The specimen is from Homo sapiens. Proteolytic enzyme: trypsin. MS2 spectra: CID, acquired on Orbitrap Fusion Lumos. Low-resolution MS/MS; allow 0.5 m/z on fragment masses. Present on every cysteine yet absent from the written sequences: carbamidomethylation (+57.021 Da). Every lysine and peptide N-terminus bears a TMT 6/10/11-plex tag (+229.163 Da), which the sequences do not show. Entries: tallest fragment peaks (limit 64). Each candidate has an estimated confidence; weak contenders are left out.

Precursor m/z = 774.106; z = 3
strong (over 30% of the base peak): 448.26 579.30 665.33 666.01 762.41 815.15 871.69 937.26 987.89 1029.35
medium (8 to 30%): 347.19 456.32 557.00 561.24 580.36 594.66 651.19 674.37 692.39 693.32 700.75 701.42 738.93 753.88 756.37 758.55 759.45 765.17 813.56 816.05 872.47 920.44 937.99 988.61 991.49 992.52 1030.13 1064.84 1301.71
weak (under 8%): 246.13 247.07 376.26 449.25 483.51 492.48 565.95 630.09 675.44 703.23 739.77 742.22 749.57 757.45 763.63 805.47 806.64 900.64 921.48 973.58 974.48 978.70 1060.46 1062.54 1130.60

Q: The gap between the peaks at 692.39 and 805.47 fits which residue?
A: The difference is 113.08, which corresponds to leucine or isoleucine (L/I), residue mass 113.08.

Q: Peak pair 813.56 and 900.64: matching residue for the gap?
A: The peaks are 87.08 apart, matching serine (S) with residue mass 87.03.

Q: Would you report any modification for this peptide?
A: No reportable modification.

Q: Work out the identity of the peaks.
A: 246.13 [y2], 347.19 [y3], 448.26 [y4], 579.30 [y5], 692.39 [y6], 805.47 [y7], 920.44 [y8], 991.49 [y9], 1062.54 [y10], 456.32 [b2], 813.56 [b5], 900.64 [b6], 1130.60 [b8], 630.09 [b9^2], 665.33 [b10^2], 700.75 [b11^2], 758.55 [b12^2], 815.15 [b13^2], 871.69 [b14^2], 937.26 [b15^2], 987.89 [b16^2], 561.24 [y5-H2O], 674.37 [y6-H2O], 974.48 [y9-NH3], 1301.71 [y12-H2O], 749.57 [b12-H2O^2], 978.70 [b16-H2O^2], 1029.35 [b17-H2O^2], 1064.84 [b18-H2O^2], 449.25 [y4 M+1], 580.36 [y5 M+1], 693.32 [y6 M+1], 806.64 [y7 M+1], 921.48 [y8 M+1], 992.52 [y9 M+1]

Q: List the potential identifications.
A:
  ILPFLSTEQAADILMTTAR | firm

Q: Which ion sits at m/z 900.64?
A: The ion b6 accounts for m/z 900.64: the first 6 residues (ILPFLS), charge 1+.

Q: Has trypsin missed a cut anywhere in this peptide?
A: Missed cleavages: none.

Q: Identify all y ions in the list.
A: y2, y3, y4, y5, y6, y7, y8, y9 and y10.

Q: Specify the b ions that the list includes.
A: b2, b5, b6, b8, b9, b10, b11, b12, b13, b14, b15 and b16.